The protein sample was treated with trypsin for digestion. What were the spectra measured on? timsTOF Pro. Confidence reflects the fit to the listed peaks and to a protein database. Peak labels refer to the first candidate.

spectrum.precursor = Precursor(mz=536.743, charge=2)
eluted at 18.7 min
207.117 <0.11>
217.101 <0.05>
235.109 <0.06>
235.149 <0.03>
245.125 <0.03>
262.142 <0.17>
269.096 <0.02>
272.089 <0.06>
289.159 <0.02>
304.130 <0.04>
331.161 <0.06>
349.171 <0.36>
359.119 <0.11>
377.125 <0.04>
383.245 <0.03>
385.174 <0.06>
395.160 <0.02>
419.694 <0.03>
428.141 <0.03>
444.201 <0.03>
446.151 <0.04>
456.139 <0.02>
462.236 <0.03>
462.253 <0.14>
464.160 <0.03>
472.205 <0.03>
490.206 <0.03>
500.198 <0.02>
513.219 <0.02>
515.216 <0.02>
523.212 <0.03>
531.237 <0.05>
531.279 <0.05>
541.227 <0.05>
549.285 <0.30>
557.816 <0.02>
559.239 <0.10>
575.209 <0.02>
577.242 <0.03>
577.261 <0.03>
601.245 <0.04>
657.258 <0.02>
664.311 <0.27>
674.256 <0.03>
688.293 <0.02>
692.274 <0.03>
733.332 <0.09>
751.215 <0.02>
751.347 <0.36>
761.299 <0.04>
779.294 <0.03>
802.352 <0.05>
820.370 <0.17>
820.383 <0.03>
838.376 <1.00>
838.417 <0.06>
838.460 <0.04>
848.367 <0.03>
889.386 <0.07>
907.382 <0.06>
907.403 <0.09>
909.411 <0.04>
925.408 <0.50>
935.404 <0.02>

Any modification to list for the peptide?
No modifications to list.

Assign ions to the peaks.
* 262.142 = y2
* 349.171 = y3
* 462.253 = y4
* 549.285 = y5
* 664.311 = y6
* 751.347 = y7
* 838.376 = y8
* 419.694 = y8++
* 925.408 = y9
* 235.109 = b2
* 331.161 = y3-H2O
* 531.279 = y5-H2O
* 733.332 = y7-H2O
* 820.370 = y8-H2O
* 907.403 = y9-H2O
* 217.101 = b2-H2O
* 304.130 = b3-H2O

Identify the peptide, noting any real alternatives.
1. FSSSDSISDK [99%]

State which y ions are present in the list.
y2, y3, y4, y5, y6, y7, y8 and y9.

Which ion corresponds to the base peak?
The identity of the m/z 838.376 peak is y8: the last 8 residues (SSDSISDK), charge 1+.

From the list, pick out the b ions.
b2.